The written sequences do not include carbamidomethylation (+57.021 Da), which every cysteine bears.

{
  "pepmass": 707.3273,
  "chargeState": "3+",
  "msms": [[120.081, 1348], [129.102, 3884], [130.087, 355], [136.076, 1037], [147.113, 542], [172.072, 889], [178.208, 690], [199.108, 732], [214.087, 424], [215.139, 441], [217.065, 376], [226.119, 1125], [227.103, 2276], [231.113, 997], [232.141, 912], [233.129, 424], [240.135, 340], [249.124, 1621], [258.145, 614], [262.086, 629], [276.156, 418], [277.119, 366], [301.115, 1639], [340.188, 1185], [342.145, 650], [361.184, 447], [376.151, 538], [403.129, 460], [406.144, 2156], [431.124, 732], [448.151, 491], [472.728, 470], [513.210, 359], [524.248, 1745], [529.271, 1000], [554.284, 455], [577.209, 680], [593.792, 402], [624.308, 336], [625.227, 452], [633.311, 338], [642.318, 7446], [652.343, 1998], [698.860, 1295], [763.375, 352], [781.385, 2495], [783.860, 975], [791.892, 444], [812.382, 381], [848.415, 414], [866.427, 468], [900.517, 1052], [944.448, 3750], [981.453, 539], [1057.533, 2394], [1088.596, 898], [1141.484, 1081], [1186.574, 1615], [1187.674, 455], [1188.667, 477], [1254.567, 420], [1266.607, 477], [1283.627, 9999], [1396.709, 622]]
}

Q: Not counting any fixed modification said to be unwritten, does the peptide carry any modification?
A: Yes, the peptide has oxidation on M3.

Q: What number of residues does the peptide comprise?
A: 17 residues long.

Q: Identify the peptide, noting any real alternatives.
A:
* EFM[Oxidation]NGEIPELYEKYEGR: 0.99

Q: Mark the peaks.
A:
120.081 → immonium F
136.076 → immonium Y
172.072 → int. NG
199.108 → int. PE-CO
227.103 → int. PE
232.141 → y2
240.135 → int. EK-H2O
249.124 → a2
258.145 → int. EK
262.086 → int. M[Oxidation]N
277.119 → b2
301.115 → int. NGE
340.188 → int. EIP
361.184 → y3
406.144 → b3-H2O
448.151 → int. M[Oxidation]NGE
472.728 → y7(2+)
524.248 → y4
529.271 → y8(2+)
577.209 → b5-H2O
593.792 → y9(2+)
633.311 → y10-H2O(2+)
642.318 → y10(2+)
652.343 → y5
698.860 → y11(2+)
763.375 → y12(2+)
781.385 → y6
791.892 → y13(2+)
944.448 → y7
1057.533 → y8
1186.574 → y9
1266.607 → y10-NH3
1283.627 → y10
1396.709 → y11